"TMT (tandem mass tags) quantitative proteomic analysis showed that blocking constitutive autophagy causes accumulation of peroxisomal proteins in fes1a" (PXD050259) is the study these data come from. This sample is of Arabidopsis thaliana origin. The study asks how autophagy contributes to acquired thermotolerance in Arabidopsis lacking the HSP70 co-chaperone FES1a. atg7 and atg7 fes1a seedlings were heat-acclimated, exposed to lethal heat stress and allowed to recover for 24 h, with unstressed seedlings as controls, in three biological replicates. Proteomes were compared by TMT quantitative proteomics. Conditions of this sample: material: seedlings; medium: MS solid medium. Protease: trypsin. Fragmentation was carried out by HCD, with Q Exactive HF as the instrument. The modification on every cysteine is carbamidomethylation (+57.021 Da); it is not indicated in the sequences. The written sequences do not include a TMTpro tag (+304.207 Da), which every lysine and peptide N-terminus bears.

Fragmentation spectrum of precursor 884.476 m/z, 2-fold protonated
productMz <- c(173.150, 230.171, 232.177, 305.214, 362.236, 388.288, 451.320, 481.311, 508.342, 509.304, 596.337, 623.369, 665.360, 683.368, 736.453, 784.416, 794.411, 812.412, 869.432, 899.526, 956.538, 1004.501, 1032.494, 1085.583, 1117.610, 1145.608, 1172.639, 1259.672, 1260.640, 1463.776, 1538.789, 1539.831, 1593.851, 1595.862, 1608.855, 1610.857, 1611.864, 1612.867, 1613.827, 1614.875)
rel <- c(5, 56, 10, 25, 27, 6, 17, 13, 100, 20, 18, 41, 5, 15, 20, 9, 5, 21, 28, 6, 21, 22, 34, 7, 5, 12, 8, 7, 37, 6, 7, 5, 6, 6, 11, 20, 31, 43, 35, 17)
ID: GFSSEGYIDGK, 99%
PTMs: only the fixed ones | Formula: C67[13C]14H124N14[15N]4O25 | Theoretical neutral mass: 1766.9336 Da | Cleavages seen: 10 of 10 | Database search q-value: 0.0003 | Precursor neutral mass: 1766.937 Da | Stretches of unproven order: none
Assigned peaks: 305.214 intact tag, 362.236 b1, 451.320 y1, 481.311 a2, 508.342 y2, 509.304 b2, 596.337 b3, 623.369 y3, 665.360 b4-H2O, 683.368 b4, 736.453 y4, 784.416 a5, 812.412 b5, 869.432 b6, 956.538 y6, 1004.501 a7, 1032.494 b7, 1085.583 y7